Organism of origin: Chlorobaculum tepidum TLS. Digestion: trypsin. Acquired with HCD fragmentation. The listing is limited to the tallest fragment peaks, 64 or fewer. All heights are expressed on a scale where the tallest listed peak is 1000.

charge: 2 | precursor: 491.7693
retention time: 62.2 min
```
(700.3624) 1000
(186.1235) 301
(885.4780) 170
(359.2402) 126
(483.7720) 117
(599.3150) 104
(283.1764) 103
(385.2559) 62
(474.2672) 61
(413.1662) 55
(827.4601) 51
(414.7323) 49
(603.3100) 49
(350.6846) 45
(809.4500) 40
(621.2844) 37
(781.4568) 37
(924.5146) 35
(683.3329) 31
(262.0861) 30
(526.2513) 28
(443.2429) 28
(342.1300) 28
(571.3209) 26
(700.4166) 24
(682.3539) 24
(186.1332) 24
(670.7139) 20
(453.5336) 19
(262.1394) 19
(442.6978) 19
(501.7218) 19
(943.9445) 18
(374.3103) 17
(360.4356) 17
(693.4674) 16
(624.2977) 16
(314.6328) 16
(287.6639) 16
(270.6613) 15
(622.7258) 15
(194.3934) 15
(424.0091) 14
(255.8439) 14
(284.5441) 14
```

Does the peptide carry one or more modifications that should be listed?
Modifications to report: none.

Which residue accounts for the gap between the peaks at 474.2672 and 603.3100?
Gap 129.0428: glutamate (E), residue mass 129.0426.

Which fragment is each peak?
359.2402	y3 +AIR
474.2672	y4 +D
603.3100	y5 +E
700.3624	y6 +P
350.6846	y6++
414.7323	y7++ +K
885.4780	y8 +G
443.2429	y8++
283.1764	b3 +PGK
624.2977	b6 +PED
682.3539	y6-H2O
683.3329	y6-NH3
186.1235	int GK
342.1300	int PED
413.1662	int PEDA
526.2513	int PEDAI

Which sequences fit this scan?
PGKPEDAIR
Probability correct: 99%
Alternative assignments: none

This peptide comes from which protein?
4-hydroxy-3-methylbut-2-en-1-yl diphosphate synthase (flavodoxin) (ispG, Q8KG23), residues 439 to 447.

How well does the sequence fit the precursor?
Error in ppm: -0.3 (calculated m/z 491.7694).